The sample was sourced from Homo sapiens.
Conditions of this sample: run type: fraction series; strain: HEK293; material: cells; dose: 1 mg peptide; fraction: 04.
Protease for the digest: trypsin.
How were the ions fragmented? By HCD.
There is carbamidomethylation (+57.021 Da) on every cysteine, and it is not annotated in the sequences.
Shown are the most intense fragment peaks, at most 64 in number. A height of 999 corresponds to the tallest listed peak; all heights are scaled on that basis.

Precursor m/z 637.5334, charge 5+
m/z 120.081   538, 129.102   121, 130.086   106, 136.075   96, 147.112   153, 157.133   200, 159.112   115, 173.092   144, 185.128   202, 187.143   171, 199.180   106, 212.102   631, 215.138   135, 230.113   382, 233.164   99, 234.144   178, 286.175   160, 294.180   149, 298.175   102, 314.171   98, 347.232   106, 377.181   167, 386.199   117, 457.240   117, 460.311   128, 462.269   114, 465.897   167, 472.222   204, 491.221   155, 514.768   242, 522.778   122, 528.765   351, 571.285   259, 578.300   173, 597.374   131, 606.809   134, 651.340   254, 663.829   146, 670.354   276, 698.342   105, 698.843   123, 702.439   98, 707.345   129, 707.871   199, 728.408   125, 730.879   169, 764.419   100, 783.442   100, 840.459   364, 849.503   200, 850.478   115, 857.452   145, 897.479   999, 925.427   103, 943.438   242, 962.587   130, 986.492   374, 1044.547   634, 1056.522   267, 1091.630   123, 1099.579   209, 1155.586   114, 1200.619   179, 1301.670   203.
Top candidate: FYHHTISGIVGNSATALLTTIEEMHLLSK, 99%
Modified residues: none | Calculated mass: 3182.6434 Da | Precursor error: -4.0 ppm | Bond coverage: 18 of 28 | Taxon: Homo sapiens | Precursor neutral mass: 3182.631 Da | Residues whose order the peaks leave open: F1-G8, A14-A16
Explained peaks: y1 +K (147.11), y2 +S (234.14), y3 +L (347.23), y4 +L (460.31), y5 +H (597.37), y6 +M (728.41), y7 +E (857.45), y8 +E (986.49), y9 +I (1099.58), y10 +T (1200.62), y11 +T (1301.67), y11++ (651.34), y13++ +LL (764.42), b8 (943.44), b8++ (472.22), b9 +I (1056.52), b9++ (528.77), b10 +V (1155.59), b10++ (578.30), b11++ +G (606.81), b12++ +N (663.83), b13++ +S (707.35), y1-H2O (129.10), y1-NH3 (130.09), b8-H2O (925.43), b13-H2O++ (698.34), int(AL-CO) (157.13), int(AT) (173.09), int(AL) (185.13), int(TI-CO) (187.14), int(TI) (215.14), int(TAL) (286.18), Imm-F (120.08), Imm-Y (136.08), b13-H2O++ 13C (698.84)